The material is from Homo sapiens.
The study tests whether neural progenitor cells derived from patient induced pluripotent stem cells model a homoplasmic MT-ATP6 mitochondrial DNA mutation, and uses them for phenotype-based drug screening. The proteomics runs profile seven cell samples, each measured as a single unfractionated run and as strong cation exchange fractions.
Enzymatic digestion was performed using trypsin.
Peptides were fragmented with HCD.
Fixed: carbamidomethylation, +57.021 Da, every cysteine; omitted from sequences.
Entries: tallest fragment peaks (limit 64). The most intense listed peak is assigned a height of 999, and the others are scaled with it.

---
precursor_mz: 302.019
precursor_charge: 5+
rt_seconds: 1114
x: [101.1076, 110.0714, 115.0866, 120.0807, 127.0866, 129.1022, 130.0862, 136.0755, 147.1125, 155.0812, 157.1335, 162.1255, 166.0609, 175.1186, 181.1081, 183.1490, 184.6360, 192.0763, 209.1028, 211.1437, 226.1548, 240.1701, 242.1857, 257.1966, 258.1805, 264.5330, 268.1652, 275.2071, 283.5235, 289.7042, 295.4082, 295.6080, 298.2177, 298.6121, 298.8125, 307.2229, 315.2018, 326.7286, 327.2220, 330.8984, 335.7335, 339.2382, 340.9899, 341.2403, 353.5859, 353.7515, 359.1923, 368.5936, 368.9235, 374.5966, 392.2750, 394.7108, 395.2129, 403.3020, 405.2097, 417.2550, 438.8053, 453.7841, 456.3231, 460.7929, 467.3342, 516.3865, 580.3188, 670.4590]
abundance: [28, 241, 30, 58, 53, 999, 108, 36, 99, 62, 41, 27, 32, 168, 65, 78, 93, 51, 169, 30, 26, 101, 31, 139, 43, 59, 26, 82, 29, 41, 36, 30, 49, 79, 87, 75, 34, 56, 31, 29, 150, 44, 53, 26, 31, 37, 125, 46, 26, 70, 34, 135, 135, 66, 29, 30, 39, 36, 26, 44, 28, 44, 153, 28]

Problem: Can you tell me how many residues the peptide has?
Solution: Number of residues: 13.

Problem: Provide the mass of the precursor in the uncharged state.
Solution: The value is 1505.059 Da, the product of (m/z − 1.00728) and 5.

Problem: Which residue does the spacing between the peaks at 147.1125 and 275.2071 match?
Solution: The spacing of 128.0946 matches lysine (K), whose residue mass is 128.0950.

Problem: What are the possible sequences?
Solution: KKKPLKLGPIKKK
Chance of being right: 99%
Other possibilities: none

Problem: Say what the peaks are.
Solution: 129.1022 -> b2++, 335.7335 -> y6++, 257.1966 -> b2, 130.0862 -> y1-NH3, 240.1701 -> b2-NH3, 147.1125 -> y1, 184.6360 -> b3-NH3++, 298.8125 -> parent-NH3^5 isotope, 275.2071 -> y2, 298.6121 -> parent-NH3^5, 183.1490 -> int(PL-CO), 307.2229 -> y5++, 374.5966 -> y10+++, 403.3020 -> y3, 155.0812 -> int(GP), 127.0866 -> int(GP-CO), 298.2177 -> b5++, 368.5936 -> b10+++, 516.3865 -> y4, 339.2382 -> int(KPL), 258.1805 -> y2-NH3, 289.7042 -> b5-NH3++, 438.8053 -> b8-NH3++, 353.7515 -> b6-NH3++, 392.2750 -> y7++, 327.2220 -> y6-NH3++, 242.1857 -> int(LK), 211.1437 -> int(PL), 330.8984 -> b9+++, 670.4590 -> y6, 467.3342 -> int(KKPL), 101.1076 -> a1, 226.1548 -> int(KP), 456.3231 -> y8++, 268.1652 -> int(LGP)

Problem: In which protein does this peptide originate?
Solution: Secreted frizzled-related protein 1 (SFRP1, Q8N474), residues 229 to 241.

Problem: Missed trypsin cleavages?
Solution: Cleavage was missed after K1, K2, K6, K11 and K12, for a total of 5.

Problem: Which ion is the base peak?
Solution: m/z 129.1022 is assigned as b2++, that is, the first 2 residues (KK), charge 2+.

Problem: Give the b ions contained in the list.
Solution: b2, b5, b9 and b10.